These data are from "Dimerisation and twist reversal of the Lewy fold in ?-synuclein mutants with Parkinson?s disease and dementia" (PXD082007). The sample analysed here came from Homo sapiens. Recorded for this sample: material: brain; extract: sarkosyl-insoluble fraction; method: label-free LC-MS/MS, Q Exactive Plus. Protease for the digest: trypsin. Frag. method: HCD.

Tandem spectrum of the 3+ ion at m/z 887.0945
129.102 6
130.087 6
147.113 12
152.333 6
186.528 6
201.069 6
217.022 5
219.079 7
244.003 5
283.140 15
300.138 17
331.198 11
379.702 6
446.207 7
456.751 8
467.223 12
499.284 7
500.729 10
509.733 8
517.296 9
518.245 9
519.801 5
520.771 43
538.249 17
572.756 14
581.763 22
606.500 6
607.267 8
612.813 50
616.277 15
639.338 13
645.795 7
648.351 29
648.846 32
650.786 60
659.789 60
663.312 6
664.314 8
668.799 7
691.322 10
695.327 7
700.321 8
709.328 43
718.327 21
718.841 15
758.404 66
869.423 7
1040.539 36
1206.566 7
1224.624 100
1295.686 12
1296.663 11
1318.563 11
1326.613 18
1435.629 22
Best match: GSHVHSGPTSAGSSSVPSPGQPGSPSVSK
How sure: good, 90%
Also possible: none close
Theoretical neutral mass: 2658.2634 Da
Precursor error: -0.6 ppm
Cleavages seen: 10 of 28
Protein match: Protein piccolo (PCLO, Q9Y6V0)
Protein positions: 4647-4675
Protein's organism: Homo sapiens
Annotated peaks:
- y(13), 1224.624
- y(8), 758.404
- b(15)-18^2, 659.789
- y(13)^2, 612.813
- y(11)^2, 520.771
- b(16)-18^2, 709.328
- y(11), 1040.539
- b(13)^2, 581.763
- b(16)^2, 718.327
- b(12)^2, 538.249
- b(14)-18^2, 616.277
- internal PGQ, 283.140
- b(13)-18^2, 572.756
- y(1), 147.113
- internal PSPGQ, 467.223
- b(15)-18, 1318.563
- b(11)-18^2, 500.729
- y(5), 517.296
- b(5), 518.245
- b(11)^2, 509.733
- y(5)-18, 499.284
- b(15)^2, 668.799
- y(9)-17, 869.423
- y(1)-18, 129.102
- y(1)-17, 130.087
- y(8)^2, 379.702